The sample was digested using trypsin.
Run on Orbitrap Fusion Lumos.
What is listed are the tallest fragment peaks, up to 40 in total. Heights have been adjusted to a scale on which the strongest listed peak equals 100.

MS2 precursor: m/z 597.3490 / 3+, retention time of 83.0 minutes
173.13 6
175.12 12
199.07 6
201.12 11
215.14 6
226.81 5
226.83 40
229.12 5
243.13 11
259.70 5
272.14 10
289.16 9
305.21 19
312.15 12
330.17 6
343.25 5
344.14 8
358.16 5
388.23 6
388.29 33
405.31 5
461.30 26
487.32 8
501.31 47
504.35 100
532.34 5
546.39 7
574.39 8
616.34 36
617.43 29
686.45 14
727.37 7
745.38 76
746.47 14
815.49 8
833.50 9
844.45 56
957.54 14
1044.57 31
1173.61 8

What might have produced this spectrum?
#1 AK[+304.2071]LESLVEDLVNR - confident

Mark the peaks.
y1+ at 175.12, y2+ at 289.16, y3+ at 388.23, y4+ at 501.31, y5+ at 616.34, y6+ at 745.38, y7+ at 844.45, y8+ at 957.54, y9+ at 1044.57, y10+ at 1173.61, b2+ at 504.35, b3+ at 617.43, b4+ at 746.47, b5+ at 833.50, y2-NH3+ at 272.14, y6-H2O+ at 727.37, b2-NH3+ at 487.32, b5-H2O+ at 815.49, internal SL-CO at 173.13, internal SL at 201.12, internal LE-CO at 215.14, internal VE at 229.12, internal LE at 243.13, internal LES-H2O at 312.15, internal LES at 330.17, internal VED at 344.14, internal EDL at 358.16, internal K[+304.2071]L at 546.39, tag ion at 305.21

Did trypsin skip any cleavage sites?
1, after K2.